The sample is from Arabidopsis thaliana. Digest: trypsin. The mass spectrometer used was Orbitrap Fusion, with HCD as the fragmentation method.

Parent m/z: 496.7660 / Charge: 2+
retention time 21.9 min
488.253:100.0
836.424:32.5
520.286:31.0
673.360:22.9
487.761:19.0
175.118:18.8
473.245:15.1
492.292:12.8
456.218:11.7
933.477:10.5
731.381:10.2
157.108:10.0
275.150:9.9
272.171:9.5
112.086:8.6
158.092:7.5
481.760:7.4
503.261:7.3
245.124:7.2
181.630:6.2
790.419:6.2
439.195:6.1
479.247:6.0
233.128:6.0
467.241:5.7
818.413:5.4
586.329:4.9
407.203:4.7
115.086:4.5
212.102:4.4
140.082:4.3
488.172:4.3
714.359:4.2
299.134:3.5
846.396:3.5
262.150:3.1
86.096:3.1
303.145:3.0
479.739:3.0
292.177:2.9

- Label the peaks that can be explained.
  175.12,y1
262.15,y2
473.25,y4
586.33,y5
673.36,y6
836.42,y7
407.20,b3
520.29,b4
731.38,b6
818.41,b7
157.11,y1-H2O
158.09,y1-NH3
245.12,y2-NH3
456.22,y4-NH3
303.15,b2-NH3
503.26,b4-NH3
714.36,b6-NH3
292.18,a2
492.29,a4
790.42,a7
487.76,parent-H2O++
488.25,parent-NH3++
212.10,PN internal
299.13,PNS internal
86.10,Imm-L/I
112.09,Imm-R-NH3

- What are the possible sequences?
  RYSLPNSR
Match confidence: 99%

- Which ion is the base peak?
  Ion parent-NH3++ is the peak at m/z 488.253: the whole peptide after loss of ammonia.

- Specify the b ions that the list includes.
  b3, b4, b6 and b7.